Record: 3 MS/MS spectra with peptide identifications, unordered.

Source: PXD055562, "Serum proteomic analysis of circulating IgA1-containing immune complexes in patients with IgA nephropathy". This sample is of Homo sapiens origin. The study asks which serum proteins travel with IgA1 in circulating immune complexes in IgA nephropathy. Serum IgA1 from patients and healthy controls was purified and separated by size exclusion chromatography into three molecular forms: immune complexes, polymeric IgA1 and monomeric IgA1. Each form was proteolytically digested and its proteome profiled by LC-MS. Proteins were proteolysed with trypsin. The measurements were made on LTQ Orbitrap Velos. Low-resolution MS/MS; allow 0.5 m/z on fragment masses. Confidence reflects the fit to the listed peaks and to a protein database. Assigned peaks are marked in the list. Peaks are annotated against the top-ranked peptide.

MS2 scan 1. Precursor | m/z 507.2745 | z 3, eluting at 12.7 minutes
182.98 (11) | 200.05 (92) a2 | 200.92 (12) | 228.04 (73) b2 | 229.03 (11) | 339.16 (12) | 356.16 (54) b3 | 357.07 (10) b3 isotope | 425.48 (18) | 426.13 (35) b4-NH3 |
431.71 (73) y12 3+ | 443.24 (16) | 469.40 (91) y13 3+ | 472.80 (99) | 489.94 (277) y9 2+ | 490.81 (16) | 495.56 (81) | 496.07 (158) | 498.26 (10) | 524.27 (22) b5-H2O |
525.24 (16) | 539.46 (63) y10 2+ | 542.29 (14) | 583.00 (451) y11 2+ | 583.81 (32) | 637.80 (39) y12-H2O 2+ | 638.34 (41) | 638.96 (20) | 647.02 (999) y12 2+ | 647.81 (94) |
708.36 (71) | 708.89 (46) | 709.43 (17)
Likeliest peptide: NLQSVPHASASRPR (prob. 90%)
Calculated monoisotopic mass: 1518.8015 Da | Precursor error: +0.1 ppm | Explained intensity: 74% | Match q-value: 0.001 | Species: Homo sapiens | Peptide ends: one end was not made by the enzyme | Residues the ladder does not order: P6-R14

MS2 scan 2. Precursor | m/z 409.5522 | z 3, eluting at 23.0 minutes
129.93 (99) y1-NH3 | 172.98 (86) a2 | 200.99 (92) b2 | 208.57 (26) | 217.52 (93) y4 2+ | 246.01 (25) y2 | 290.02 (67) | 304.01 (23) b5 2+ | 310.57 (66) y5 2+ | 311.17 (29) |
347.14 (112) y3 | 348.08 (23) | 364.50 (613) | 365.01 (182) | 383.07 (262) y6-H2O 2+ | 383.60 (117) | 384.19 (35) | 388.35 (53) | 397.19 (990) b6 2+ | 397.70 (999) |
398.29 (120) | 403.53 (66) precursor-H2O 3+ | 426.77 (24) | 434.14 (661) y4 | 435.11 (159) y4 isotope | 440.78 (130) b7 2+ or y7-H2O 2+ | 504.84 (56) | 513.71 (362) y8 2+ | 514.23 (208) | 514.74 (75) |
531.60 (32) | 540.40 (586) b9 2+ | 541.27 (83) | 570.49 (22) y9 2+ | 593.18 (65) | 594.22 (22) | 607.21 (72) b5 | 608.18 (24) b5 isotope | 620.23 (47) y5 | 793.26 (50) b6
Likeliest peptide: SLKDYWSTVK (prob. 99%)
Calculated monoisotopic mass: 1225.6343 Da | Precursor error: +0.4 ppm | Explained intensity: 59% | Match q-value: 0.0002 | Species: Homo sapiens | Peptide ends: one end was not made by the enzyme | Residues the ladder does not order: K3-Y5

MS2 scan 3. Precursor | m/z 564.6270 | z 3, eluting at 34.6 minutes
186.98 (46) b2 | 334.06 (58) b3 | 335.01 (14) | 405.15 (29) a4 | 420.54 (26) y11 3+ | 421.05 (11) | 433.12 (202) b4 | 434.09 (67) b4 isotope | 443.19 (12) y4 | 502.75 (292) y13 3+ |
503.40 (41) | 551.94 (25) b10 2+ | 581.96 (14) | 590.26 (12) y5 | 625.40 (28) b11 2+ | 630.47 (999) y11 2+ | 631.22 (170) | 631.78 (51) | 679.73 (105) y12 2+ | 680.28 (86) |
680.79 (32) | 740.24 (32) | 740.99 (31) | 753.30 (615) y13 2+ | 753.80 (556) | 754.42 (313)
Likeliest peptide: SVFVPPRDGFFGNPR (prob. 90%)
Calculated monoisotopic mass: 1690.8580 Da | Precursor error: +0.7 ppm | Explained intensity: 65% | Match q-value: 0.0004 | Peptide ends: one end was not made by the enzyme | Residues the ladder does not order: S1-V2, P5-F10, G12-R15